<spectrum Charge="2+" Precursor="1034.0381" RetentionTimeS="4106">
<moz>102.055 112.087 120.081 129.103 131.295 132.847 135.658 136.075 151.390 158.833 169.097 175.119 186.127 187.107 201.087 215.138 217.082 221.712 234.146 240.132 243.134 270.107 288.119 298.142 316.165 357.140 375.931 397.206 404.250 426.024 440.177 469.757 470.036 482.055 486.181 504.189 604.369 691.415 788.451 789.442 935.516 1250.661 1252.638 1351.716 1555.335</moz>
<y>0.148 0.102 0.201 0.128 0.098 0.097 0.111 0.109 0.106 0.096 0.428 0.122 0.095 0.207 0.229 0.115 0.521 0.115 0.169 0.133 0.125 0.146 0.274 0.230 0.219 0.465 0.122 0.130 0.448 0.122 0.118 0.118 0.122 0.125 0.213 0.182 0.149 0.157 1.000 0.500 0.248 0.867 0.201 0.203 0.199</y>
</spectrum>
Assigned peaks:
234.146,y2 +SK
404.250,y4 +GL
604.369,y6 +SI
788.451,y8 +PS
935.516,y9 +F
1250.661,y12 +PAF
1351.716,y13 +T
187.107,b2 +VS
129.103,y1-H2O
169.097,b2-H2O
298.142,b3-H2O
201.087,AE internal
215.138,LT internal
217.082,SE internal
243.134,EL internal
270.107,ESA-H2O internal
288.119,ESA internal
316.165,PAF internal
102.055,imm(E)
120.081,imm(F)
Potential peptides:
- VSESAELTPAFFPSSIGLSK - 90%
Modified residues: none
Elemental formula: C94H147N21O31
Monoisotopic mass: 2066.0572 Da
Precursor error: +2.2 ppm
Backbone bonds with an ion: 8 of 19
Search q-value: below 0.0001
Measured neutral mass: 2066.062 Da
Order not fixed by the main ion series: V1-S2, E3-L7, P9-F11, P13-S14, S15-I16, G17-L18, S19-K20

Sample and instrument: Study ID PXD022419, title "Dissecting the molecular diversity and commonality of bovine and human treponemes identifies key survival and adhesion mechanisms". Experimental condition: material: cell pellet. Enzyme: trypsin. What were the spectra measured on? Q Exactive.